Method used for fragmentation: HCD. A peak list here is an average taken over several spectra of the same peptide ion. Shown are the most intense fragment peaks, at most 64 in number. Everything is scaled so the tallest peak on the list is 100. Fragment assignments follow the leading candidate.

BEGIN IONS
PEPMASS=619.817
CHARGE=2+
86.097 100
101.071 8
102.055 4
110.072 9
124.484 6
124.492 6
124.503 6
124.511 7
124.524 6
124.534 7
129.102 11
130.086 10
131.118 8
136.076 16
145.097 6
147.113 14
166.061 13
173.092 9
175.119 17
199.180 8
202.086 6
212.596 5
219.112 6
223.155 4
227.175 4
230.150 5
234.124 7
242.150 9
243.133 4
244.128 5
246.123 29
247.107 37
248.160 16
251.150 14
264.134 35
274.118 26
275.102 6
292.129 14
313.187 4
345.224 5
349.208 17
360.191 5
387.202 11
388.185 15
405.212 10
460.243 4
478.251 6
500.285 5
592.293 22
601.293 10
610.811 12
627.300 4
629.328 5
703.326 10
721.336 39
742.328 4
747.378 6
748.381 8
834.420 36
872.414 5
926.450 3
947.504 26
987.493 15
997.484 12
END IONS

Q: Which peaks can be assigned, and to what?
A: 147.113 = y1, 248.160 = y2, 349.208 = y3, 478.251 = y4, 592.293 = y5, 721.336 = y6, 834.420 = y7, 947.504 = y8, 292.129 = b2, 405.212 = b3, 129.102 = y1-H2O, 130.086 = y1-NH3, 230.150 = y2-H2O, 460.243 = y4-H2O, 703.326 = y6-H2O, 274.118 = b2-H2O, 275.102 = b2-NH3, 387.202 = b3-H2O, 388.185 = b3-NH3, 500.285 = b4-H2O, 629.328 = b5-H2O, 872.414 = b7-H2O, 101.071 = a1, 264.134 = a2, 610.811 = precursor-H2O++, 199.180 = int(LL-CO), 227.175 = int(LL), 243.133 = int(LE), 86.097 = immonium L/I, 102.055 = immonium E, 136.076 = immonium Y

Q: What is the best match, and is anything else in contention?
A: QYLLENETTK - secure, 99%

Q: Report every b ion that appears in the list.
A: b2 and b3.

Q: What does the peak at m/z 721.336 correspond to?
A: m/z: 721.336 | Ion: y6 | Description: the last 6 residues (ENETTK), charge 1+

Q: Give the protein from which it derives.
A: Aspartate aminotransferase (aspC, P00509), residues 54 to 63.